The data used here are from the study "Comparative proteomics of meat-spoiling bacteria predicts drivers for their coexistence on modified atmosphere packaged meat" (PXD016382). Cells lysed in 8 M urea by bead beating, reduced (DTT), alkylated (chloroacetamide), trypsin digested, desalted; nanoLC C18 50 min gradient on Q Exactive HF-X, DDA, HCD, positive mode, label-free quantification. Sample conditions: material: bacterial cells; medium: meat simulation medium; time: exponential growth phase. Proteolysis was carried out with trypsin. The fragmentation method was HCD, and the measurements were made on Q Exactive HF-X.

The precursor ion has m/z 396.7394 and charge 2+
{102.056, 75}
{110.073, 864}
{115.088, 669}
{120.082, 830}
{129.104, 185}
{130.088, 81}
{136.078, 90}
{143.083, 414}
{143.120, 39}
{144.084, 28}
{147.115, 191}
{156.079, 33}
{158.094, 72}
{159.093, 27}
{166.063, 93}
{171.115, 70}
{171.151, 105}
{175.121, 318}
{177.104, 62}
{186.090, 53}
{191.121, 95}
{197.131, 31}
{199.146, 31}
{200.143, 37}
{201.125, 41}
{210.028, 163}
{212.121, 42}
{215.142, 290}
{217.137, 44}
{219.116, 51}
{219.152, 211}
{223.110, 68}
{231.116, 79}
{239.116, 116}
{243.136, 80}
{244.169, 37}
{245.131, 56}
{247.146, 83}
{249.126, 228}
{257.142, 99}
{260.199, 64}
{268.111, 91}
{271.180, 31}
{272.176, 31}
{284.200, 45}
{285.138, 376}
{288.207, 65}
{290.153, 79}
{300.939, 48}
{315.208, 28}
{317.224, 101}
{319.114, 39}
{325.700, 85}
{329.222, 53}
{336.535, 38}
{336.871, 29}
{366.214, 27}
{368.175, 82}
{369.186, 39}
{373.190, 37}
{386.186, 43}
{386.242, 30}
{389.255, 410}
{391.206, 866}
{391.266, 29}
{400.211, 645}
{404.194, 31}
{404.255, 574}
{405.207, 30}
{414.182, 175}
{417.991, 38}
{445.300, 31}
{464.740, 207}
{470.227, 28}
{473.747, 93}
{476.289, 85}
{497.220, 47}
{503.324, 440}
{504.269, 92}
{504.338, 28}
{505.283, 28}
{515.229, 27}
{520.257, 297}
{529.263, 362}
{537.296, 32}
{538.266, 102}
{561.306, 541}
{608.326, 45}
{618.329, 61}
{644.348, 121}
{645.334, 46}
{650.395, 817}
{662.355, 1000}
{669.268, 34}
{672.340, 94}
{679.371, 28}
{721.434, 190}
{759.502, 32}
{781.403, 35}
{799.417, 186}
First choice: AAFVSGIK
Assignment confidence: 0.99
Other possibilities: none
Elemental formula: C37H61N9O10
Monoisotopic mass: 791.4541 Da
Bonds covered: 7 of 7
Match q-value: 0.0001
Measured neutral mass: 791.464 Da
Order not shown by the fragments: none
Explained peaks: 115.09 a2 | 120.08 Imm-F | 129.10 y1-18 | 130.09 y1-17 | 143.08 b2 | 147.12 y1 | 260.20 y2 | 290.15 b3 | 317.22 y3 | 325.70 y6^2 | 386.24 y4-18 | 404.26 y4 | 503.32 y5 | 650.40 y6 | 721.43 y7
Another precursor seems to contribute: IEFHTGDTLR [z=3] - 175.12 y1 | 243.14 b2 | 288.21 y2 | 389.26 y3 | 561.31 y5 | 662.36 y6 | 799.42 y7